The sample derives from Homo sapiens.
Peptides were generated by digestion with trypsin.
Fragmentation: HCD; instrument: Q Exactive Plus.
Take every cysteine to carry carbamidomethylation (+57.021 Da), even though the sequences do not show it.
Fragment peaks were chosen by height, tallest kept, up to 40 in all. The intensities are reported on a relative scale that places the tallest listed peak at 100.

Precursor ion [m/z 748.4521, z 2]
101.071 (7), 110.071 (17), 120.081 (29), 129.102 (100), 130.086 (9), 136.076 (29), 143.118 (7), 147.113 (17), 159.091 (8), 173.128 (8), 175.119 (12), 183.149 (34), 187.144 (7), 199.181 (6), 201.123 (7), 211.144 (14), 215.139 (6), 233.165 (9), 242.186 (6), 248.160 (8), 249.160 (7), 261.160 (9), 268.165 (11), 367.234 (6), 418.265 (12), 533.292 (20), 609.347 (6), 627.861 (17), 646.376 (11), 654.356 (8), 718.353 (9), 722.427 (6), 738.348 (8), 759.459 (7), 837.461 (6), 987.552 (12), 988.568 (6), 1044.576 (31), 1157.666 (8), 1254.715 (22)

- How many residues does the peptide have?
  The peptide has 14 residues.

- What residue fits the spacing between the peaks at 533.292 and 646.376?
  Delta = 113.084; match: leucine or isoleucine (L/I) (residue mass 113.084).

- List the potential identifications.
  IKPLGPMLLN[Deamidated]GLTK
Conf.: almost certain

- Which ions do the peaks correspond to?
  y1-H2O = 129.102 | y1-NH3 = 130.086 | y1 = 147.113 | b2 = 242.186 | y2 = 248.160 | int(PLG) = 268.165 | y4 = 418.265 | y5 = 533.292 | y12++ = 627.861 | y6 = 646.376 | y7 = 759.459 | y9 = 987.552 | y10 = 1044.576 | y11 = 1157.666 | y12 = 1254.715

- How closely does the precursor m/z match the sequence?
  The theoretical m/z is 748.4495, which gives an error of +3.5 ppm.

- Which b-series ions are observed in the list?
  b2.